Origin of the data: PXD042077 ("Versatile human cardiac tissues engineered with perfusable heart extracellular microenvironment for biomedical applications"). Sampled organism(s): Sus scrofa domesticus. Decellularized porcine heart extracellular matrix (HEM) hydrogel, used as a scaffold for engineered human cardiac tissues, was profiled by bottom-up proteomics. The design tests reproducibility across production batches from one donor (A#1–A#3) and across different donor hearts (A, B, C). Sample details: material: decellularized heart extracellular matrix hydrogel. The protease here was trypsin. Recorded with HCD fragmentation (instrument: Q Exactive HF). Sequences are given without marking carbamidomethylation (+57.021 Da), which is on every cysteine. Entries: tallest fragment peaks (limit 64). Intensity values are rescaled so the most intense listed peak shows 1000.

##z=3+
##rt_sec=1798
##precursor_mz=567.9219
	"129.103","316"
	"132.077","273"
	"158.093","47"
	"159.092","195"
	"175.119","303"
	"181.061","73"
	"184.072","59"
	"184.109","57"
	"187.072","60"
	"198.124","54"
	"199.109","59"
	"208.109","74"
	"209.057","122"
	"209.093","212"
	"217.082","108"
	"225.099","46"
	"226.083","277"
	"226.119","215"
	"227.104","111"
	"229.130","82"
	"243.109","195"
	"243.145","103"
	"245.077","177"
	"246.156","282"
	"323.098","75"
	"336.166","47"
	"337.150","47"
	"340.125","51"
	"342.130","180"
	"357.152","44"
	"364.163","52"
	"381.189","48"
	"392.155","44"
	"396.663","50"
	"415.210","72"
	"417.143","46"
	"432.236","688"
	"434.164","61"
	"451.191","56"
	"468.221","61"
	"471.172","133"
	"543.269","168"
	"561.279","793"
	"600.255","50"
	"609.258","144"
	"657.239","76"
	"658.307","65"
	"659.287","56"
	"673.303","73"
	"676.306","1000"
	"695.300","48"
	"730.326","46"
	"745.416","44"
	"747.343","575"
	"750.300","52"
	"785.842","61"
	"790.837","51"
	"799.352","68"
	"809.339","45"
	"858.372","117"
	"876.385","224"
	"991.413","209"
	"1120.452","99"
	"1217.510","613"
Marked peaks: 175.119 y1+, 246.156 y2+, 432.236 y3+, 561.279 y4+, 676.306 y5+, 747.343 y6+, 876.385 y7+, 991.413 y8+, 1120.452 y9+, 1217.510 y10+, 609.258 y10++, 673.303 y11++, 730.326 y12++, 243.109 b2+, 357.152 b3+, 158.093 y1-NH3+, 229.130 y2-NH3+, 415.210 y3-NH3+, 208.109 y3-NH3++, 543.269 y4-H2O+, 858.372 y7-H2O+, 600.255 y10-H2O++, 785.842 y13-NH3++, 225.099 b2-H2O+, 226.083 b2-NH3+, 340.125 b3-NH3+, 468.221 b4-NH3+, 809.339 b7-NH3+, 187.072 AD internal, 199.109 PE-CO internal, 209.093 PE-H2O internal, 217.082 ED-CO internal, 227.104 PE internal, 243.145 NK internal, 245.077 ED internal, 342.130 PED internal, 471.172 PEDE internal, 657.239 PEDEAD internal, 159.092 imm W
ID: NQNKPEDEADEWAR 99%
Theoretical neutral mass: 1700.7390 Da
Error: +2.8 ppm
Intensity explained: 79%
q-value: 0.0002
Measured neutral mass: 1700.744 Da
Order not fixed by the main ion series: N1-Q2